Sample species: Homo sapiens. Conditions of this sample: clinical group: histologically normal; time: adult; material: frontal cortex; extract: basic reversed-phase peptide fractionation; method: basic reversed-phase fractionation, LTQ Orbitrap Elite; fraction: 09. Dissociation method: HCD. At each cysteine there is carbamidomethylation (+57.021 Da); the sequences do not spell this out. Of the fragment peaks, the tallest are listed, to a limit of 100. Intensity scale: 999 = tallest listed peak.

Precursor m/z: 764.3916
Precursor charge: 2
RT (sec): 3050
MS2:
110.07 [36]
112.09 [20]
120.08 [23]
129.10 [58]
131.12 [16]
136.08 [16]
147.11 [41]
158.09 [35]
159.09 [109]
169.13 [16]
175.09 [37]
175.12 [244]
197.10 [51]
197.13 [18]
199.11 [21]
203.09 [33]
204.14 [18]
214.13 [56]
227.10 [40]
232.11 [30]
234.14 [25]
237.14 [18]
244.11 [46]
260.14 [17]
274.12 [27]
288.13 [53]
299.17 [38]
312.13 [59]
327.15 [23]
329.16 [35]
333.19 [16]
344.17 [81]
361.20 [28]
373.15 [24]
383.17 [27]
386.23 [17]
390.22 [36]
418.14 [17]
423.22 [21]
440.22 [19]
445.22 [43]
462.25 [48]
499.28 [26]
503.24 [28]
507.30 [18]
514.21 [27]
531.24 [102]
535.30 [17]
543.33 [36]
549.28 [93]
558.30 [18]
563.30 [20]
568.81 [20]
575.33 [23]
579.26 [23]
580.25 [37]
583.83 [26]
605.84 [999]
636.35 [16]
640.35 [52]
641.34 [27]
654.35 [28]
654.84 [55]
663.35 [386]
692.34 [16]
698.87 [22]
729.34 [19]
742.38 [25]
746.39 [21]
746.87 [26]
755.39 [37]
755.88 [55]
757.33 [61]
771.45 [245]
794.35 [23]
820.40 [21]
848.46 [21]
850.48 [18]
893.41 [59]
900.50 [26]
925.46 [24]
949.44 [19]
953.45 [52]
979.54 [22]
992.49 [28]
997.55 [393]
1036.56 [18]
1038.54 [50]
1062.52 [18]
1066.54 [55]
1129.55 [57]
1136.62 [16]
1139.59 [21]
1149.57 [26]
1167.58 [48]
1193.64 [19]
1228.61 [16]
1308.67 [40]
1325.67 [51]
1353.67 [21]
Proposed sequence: MAN[Deamidated]GRPEPVITWR
P(correct): 0.99
Modifications: deamidation on N3 | Elemental formula: C67H106N20O19S | Calculated monoisotopic mass: 1526.7664 Da | Mass error: +1.5 ppm | Matched intensity: 74% | Bonds covered: 10 of 12 | Organism: Homo sapiens | Order not fixed by the main ion series: G4-R5, P8-V9
Fragment annotation: y1 175.12, y2 361.20, y3 462.25, y4 575.33, y6 771.45, y6^2 386.23, y7 900.50, y8 997.55, y8^2 499.28, y10^2 605.84, y11^2 663.35, y12^2 698.87, b2 203.09, b5 531.24, b7 757.33, b9 953.45, b10 1066.54, b11 1167.58, b12 1353.67, y1-17 158.09, y2-17 344.17, y3-17 445.22, y4-17 558.30, y8-18 979.54, y9-17 1136.62, y9-17^2 568.81, y10-17 1193.64, y11-17 1308.67, y11-18^2 654.35, y11-17^2 654.84, b5-17 514.21, b11-18 1149.57, a2 175.09, a5 503.24, a7 729.34, a9 925.46, a10 1038.54, a11 1139.59, a12 1325.67, precursor-18^2 755.39, precursor-17^2 755.88, internal-PV-28 169.13, internal-PV 197.13, internal-PE-28 199.11, internal-GR 214.13, internal-PE 227.10, internal-TW-28 260.14, internal-TW 288.13, internal-N[Deamidated]GR 329.16, internal-PEPV 423.22, internal-GRPE 440.22, imm(R-17) 112.09, imm(W) 159.09